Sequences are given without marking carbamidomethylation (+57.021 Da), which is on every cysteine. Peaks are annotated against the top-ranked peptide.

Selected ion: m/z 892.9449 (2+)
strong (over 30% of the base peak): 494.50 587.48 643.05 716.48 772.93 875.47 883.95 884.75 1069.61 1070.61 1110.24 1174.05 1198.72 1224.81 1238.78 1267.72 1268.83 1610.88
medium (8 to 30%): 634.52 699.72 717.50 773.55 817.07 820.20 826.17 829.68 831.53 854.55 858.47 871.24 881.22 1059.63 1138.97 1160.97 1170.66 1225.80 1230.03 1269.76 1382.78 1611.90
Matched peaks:
1267.72,y11-17
716.48,y6
1069.61,b9
1610.88,b14
1198.72,b10
587.48,y5
643.05,y11^2
883.95,precursor-18^2
494.50,y8^2
772.93,y13^2
1070.61,b9 isotope
1268.83,y11-17 isotope
1611.90,b14 isotope
717.50,y6 isotope
831.53,y7
1170.66,y10-17 or a10
699.72,y12^2
1382.78,b12
Match: [-17.0265]-QEFIPAERDEALVER 99%
Modifications: cyclisation to pyroglutamate on the N-terminus
Chemical formula: C78H121N21O27
Monoisotopic mass: 1783.8741 Da
Precursor mass error: +0.7 ppm
Share of listed intensity explained: 56%
Cleavages seen: 9 of 14
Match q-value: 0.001
Organism: Staphylococcus aureus
Observed mass: 1783.875 Da

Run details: The sample was sourced from Staphylococcus aureus subsp. aureus str. Newman. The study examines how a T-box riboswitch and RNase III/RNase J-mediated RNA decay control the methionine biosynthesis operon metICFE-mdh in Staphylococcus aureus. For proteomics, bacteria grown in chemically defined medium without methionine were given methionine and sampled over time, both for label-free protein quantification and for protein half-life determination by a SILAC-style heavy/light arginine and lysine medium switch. Sample details: strain: Newman; material: cells; medium: chemically defined medium without methionine; treatment: methionine addition after methionine deprivation; dose: 10 mM methionine; time: 60 min after methionine addition; method: Orbitrap Elite, label-free. Digestion was done with trypsin. The spectra were recorded with CID fragmentation. Fragment masses are of low resolution, good to about 0.5 m/z.